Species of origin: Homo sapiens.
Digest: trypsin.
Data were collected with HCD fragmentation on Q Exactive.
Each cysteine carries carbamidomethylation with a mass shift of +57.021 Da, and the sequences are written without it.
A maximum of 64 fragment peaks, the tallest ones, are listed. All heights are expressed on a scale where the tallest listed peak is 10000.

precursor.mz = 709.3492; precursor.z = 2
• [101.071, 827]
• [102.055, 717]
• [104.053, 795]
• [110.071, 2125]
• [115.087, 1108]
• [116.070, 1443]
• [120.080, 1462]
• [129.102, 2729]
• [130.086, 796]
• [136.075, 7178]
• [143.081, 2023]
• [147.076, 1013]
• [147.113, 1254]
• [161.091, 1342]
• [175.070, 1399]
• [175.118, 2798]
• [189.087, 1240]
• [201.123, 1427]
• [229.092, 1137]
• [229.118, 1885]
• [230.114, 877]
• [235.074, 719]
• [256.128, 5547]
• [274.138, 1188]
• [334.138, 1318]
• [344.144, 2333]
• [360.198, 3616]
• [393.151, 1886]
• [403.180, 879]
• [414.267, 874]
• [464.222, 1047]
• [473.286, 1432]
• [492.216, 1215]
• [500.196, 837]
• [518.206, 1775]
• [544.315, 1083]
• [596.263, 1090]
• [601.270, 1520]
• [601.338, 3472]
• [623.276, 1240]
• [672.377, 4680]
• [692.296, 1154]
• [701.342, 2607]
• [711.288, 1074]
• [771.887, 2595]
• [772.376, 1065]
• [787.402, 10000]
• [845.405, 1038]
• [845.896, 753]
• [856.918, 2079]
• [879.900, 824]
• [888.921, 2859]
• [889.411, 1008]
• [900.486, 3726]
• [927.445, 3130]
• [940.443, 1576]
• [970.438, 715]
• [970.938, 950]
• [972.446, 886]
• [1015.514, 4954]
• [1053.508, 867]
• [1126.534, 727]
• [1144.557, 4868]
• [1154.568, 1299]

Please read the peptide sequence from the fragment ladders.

Taking the precursor at m/z 709.3492 with its charge of 2+, we get a neutral mass of 1416.684 Da.

y ions read from the C-terminal end; the starting point is water plus a proton (19.018):
y1 175.118: +156.100 = R
y3 360.198: +185.080 = a mass that would fit A + N, or G + Q
y4 473.286: +113.088 = L/I
y5 544.315: +71.029 = A
y6 601.338: +57.023 = G
y7 672.377: +71.039 = A
y8 787.402: +115.025 = D
y9 900.486: +113.084 = L/I
y10 1015.514: +115.028 = D
y11 1144.557: +129.043 = E
What remains between the final y ion and the whole peptide (MH+)? 273.13 = a mass that would fit C(+57.02) + L/I

Beginning at a proton (1.007), read the b ions from the N-terminus:
b2 175.070: +174.063 = a gap consistent with S + S
b3 274.138: +99.068 = V
b4 403.180: +129.042 = E
b5 518.206: +115.026 = D

These singly charged ions give only part of the sequence: [174.063]VEDLDAGAL[185.080]R. Each L may be isoleucine.

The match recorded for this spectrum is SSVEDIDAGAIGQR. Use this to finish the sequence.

174.063 = SS (calculated 174.064)
185.080 = GQ (calculated 185.080)
The peptide's calculated mass is 1416.684 Da.

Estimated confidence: 99%
Fragment ions: [(101.071, "immonium Q"), (102.055, "immonium E"), (147.076, "a2"), (175.070, "b2"), (175.118, "y1"), (201.123, "int VE-28"), (229.118, "int VE"), (256.128, "b3-18"), (274.138, "b3"), (344.144, "int VED"), (360.198, "y3"), (403.180, "b4"), (473.286, "y4"), (500.196, "b5-18"), (518.206, "b5"), (544.315, "y5"), (601.338, "y6"), (672.377, "y7"), (787.402, "y8"), (900.486, "y9"), (1015.514, "y10"), (1126.534, "y11-18"), (1144.557, "y11")]